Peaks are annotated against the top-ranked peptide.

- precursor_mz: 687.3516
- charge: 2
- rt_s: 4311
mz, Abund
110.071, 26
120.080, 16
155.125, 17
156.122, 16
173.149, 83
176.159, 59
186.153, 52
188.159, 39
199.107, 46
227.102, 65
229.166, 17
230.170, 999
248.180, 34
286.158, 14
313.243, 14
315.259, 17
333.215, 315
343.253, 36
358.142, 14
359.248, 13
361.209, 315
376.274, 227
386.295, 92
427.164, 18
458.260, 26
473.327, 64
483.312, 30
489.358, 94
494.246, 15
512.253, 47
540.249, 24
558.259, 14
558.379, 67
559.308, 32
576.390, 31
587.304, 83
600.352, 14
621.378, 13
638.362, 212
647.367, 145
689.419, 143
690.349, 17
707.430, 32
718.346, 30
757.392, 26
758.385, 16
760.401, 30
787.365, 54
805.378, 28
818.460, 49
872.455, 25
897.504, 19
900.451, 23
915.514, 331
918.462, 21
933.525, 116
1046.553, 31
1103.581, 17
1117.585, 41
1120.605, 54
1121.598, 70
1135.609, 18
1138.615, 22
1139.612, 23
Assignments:
m/z 376.274: y1 +K(+229.16)
m/z 489.358: y2 +I
m/z 361.209: b1 +(+229.16)-M
m/z 458.260: b2 +P
m/z 587.304: b3 +E
m/z 718.346: b4 +M
m/z 359.248: y1-NH3
m/z 558.379: y3-H3PO4
m/z 689.419: y4-H3PO4
m/z 818.460: y5-H3PO4
m/z 915.514: y6-H3PO4
m/z 787.365: b5-H3PO4
m/z 900.451: b6-H3PO4
m/z 333.215: a1
m/z 559.308: a3
m/z 690.349: a4
m/z 638.362: precursor-H3PO4^2
m/z 199.107: int(PE-CO)
m/z 227.102: int(PE)
m/z 358.142: int(PEM)
m/z 230.170: intact tag
Best match: (+229.16)-MPEMS(+79.97)IK(+229.16) 0.99
Elemental formula: C51[13C]8H103N10[15N]2O18PS2 | Calculated monoisotopic mass: 1372.6901 Da | Precursor mass error: -1.1 ppm | Explained intensity: 67% | Protein's organism: Homo sapiens

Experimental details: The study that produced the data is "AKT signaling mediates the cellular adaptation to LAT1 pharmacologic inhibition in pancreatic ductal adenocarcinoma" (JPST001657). Sample from Homo sapiens. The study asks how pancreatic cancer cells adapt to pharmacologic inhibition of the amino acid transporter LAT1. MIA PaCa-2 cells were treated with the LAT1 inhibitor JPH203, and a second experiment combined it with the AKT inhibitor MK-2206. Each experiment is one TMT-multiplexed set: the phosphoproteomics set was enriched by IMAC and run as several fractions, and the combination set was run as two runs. Digest: trypsin. The measurements were made on Q Exactive.